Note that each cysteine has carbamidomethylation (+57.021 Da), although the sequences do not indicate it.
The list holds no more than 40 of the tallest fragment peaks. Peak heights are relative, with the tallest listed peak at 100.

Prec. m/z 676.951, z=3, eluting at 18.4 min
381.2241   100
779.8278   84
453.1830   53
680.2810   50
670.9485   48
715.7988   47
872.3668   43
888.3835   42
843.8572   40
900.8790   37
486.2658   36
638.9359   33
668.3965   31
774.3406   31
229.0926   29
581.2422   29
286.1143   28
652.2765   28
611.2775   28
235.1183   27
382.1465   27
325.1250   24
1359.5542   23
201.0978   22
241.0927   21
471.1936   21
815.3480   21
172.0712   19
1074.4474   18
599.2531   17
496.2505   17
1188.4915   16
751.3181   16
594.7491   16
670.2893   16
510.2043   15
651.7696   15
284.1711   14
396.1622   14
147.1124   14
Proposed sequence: GGGGGGGAGAAGGGGGGENYDDPHK
Chance of being right: 99%
Alternatives: -
Modifications: none | Chemical formula: C80H117N29O34 | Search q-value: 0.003 | Neutral mass: 2027.831 Da | Order not fixed by the main ion series: G17-E18
Annotation:
| m/z | ion |
|---|---|
| 147.1124 | y1 |
| 284.1711 | y2 |
| 381.2241 | y3 |
| 496.2505 | y4 |
| 611.2775 | y5 |
| 774.3406 | y6 |
| 888.3835 | y7 |
| 1074.4474 | y9 |
| 1188.4915 | y11 |
| 594.7491 | y11++ |
| 651.7696 | y13++ |
| 1359.5542 | y14 |
| 680.2810 | y14++ |
| 715.7988 | y15++ |
| 751.3181 | y16++ |
| 779.8278 | y17++ |
| 815.3480 | y18++ |
| 843.8572 | y19++ |
| 872.3668 | y20++ |
| 900.8790 | y21++ |
| 638.9359 | y23+++ |
| 172.0712 | b3 |
| 229.0926 | b4 |
| 286.1143 | b5 |
| 471.1936 | b8 |
| 599.2531 | b10 |
| 670.2893 | b11 |
| 325.1250 | b6-H2O |
| 382.1465 | b7-H2O |
| 453.1830 | b8-H2O |
| 510.2043 | b9-H2O |
| 581.2422 | b10-H2O |
| 652.2765 | b11-H2O |
| 201.0978 | a4 |
| 670.9485 | prec-H2O+++ |
| 235.1183 | int. PH |

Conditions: The sample material stems from Homo sapiens. K562 cells crosslinked with 2 mM DSBSO, FASP LysC/trypsin digestion, DBCO magnetic bead affinity enrichment, SEC fractionation; Aurora 25 cm C18 nanoLC, Orbitrap Eclipse with FAIMS, positive-mode DDA Top10 with stepped HCD. The sample: strain: K562; material: whole cells; treatment: in vivo crosslinking with DSBSO; dose: 2 mM DSBSO; extract: DBCO bead affinity enrichment of crosslinked peptides, size exclusion fractionation; fraction: SEC fraction 9. The proteins underwent trypsin digestion. The mass spectrometer used was Orbitrap Eclipse, with HCD as the fragmentation method.